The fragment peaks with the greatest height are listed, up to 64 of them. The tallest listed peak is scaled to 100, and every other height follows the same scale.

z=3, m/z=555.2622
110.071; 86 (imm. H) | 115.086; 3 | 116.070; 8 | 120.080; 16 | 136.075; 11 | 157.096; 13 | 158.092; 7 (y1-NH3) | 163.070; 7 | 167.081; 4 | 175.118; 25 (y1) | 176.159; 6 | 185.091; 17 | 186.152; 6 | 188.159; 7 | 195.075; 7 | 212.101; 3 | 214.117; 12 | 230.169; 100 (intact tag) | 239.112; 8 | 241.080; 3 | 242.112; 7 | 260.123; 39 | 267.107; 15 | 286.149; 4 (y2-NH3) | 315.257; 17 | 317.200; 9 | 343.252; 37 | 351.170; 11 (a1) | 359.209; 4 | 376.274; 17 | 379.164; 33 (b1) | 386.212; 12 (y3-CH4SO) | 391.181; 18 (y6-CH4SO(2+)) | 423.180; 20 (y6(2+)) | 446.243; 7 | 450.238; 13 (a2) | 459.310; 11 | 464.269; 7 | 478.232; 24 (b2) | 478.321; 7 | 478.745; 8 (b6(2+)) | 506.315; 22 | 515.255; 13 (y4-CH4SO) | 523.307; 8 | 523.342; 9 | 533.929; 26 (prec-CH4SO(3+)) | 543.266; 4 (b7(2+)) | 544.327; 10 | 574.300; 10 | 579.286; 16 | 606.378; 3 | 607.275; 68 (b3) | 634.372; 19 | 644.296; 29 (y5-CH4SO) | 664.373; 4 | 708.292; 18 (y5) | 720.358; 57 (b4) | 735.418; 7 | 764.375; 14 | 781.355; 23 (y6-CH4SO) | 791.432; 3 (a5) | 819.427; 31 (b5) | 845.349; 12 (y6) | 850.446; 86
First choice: [TMT6plex]-C[Methylthio]VELVHEEM[Oxidation]QR (confidence 99%)
Elemental formula: C65[13C]4H115N18[15N]O22S3 | Precursor error: -5.0 ppm | Matched intensity: 55% | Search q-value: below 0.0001

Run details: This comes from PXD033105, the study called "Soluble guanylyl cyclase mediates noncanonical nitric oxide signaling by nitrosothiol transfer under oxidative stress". Species in the dataset: Mus musculus and Rattus norvegicus. Enzyme: trypsin. The measurements were made on Q Exactive HF.